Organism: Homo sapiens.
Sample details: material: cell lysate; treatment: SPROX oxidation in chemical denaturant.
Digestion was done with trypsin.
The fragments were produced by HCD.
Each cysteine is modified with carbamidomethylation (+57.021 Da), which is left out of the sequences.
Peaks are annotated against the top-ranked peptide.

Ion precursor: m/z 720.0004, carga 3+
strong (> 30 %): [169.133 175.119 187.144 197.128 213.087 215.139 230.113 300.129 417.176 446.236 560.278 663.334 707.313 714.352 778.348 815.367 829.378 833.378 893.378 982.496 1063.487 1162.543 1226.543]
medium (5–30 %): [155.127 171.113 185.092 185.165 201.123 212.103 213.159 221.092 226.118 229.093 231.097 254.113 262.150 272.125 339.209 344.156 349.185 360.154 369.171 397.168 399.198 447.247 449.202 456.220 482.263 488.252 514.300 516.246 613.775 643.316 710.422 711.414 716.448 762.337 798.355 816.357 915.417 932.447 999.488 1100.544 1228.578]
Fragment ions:
internal-AV: 171.113
y1: 175.119
internal-PS: 185.092
internal-NP: 212.103
b2-H2O: 213.087
internal-YG: 221.092
internal-NN: 229.093
b2: 231.097
y2: 262.150
y5-NH3²⁺: 272.125
internal-NNA: 300.129
y3: 349.185
b3-H2O: 360.154
internal-VNNA: 399.198
b4-H2O: 417.176
y4: 446.236
internal-YGID: 449.202
b5-H2O: 516.246
y5: 560.278
y11²⁺: 613.775
y6-CH4SO: 643.316
y6: 707.313
y7-CH4SO: 714.352
b7: 762.337
y7: 778.348
b8-H2O: 815.367
b8-NH3: 816.357
y8-CH4SO: 829.378
b8: 833.378
y8: 893.378
b9-NH3: 915.417
b9: 932.447
y10-CH4SO: 999.488
y10: 1063.487
y11-CH4SO: 1162.543
y11: 1226.543
Candidate sequences:
1) ETFGVNNAVYGIDAM[Oxidation]NPSSR, firm, 99%
Formula: C91H140N26O33S | Calculated monoisotopic mass: 2156.9797 Da | Error: -0.1 ppm | Matched intensity: 64% | Backbone bonds with an ion: 13 of 19